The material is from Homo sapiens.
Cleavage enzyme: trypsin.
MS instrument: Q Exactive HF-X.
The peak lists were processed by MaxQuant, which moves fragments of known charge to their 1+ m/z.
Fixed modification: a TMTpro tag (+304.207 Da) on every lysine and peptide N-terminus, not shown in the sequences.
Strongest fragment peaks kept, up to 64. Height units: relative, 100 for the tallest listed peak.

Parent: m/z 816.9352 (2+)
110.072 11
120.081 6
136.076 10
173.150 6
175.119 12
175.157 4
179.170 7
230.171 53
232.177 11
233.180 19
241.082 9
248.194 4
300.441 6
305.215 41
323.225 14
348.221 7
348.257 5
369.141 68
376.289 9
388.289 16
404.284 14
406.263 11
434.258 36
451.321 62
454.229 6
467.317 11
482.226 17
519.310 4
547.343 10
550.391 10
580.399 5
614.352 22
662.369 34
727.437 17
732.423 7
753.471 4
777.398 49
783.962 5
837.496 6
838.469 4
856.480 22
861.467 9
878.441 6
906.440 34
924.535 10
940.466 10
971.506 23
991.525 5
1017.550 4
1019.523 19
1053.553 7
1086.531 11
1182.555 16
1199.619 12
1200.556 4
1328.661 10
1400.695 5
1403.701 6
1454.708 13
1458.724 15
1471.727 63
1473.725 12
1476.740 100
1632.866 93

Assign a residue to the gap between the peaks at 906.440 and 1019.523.
With a residue mass of 113.084, leucine or isoleucine (L/I) matches the gap of 113.083.

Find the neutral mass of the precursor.
Taking the proton mass 1.00728 off the m/z and then multiplying by 2 gives 1631.856 Da.

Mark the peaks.
305.215 is cleaved tag; 406.263 is a1; 434.258 is b1; 451.321 is y1; 547.343 is b2; 614.352 is y2; 662.369 is b3; 727.437 is y3; 777.398 is b4; 838.469 is y4-18; 856.480 is y4; 878.441 is a5; 906.440 is b5; 971.506 is y5; 991.525 is a6; 1019.523 is b6; 1086.531 is y6; 1182.555 is b7; 1199.619 is y7; 1632.866 is prec

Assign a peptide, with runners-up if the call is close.
ELDDELM[+31.9898]K
P(correct): 90%

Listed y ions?
y1, y2, y3, y4, y5, y6 and y7.

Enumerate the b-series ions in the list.
b1, b2, b3, b4, b5, b6 and b7.